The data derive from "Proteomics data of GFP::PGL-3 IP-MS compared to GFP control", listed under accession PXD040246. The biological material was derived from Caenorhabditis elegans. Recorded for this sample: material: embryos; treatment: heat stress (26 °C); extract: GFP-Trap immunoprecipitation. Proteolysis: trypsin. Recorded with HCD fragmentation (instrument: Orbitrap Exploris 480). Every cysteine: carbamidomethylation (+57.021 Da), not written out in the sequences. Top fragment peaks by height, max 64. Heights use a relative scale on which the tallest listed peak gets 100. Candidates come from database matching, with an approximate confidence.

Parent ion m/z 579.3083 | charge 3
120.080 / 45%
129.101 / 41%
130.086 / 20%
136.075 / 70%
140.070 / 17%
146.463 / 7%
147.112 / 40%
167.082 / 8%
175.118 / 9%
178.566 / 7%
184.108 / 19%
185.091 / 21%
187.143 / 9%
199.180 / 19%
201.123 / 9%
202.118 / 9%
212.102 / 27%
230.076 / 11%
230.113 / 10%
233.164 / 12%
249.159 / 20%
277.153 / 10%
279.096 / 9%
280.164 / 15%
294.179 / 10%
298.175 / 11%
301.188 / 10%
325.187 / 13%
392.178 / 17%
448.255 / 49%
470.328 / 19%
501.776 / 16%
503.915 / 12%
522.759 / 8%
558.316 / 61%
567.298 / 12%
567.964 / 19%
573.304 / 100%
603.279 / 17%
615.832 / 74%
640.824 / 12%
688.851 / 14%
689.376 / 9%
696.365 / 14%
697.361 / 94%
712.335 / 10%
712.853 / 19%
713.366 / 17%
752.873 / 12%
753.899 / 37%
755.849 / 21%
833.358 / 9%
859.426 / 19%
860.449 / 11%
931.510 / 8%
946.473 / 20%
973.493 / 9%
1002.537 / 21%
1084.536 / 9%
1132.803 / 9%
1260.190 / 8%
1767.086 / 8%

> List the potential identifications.
QTLYDLNGNRIPGFK (prob. 0.99)

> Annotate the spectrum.
147.112 [y1 +K], 294.179 [y2 +F], 448.255 [y4 +PG], 1002.537 [y9], 501.776 [y9++], 558.316 [y10++ +L], 615.832 [y11++ +D], 697.361 [y12++ +Y], 753.899 [y13++ +L], 230.113 [b2 +QT], 129.101 [y1-H2O], 130.086 [y1-NH3], 277.153 [y2-NH3], 688.851 [y12-NH3++], 212.102 [b2-H2O], 325.187 [b3-H2O], 603.279 [b5-H2O], 712.853 [b13-H2O++], 713.366 [b13-NH3++], 202.118 [a2], 573.304 [prec-H2O+++], 279.096 [internal YD], 392.178 [internal LYD], 120.080 [imm. F], 136.075 [imm. Y]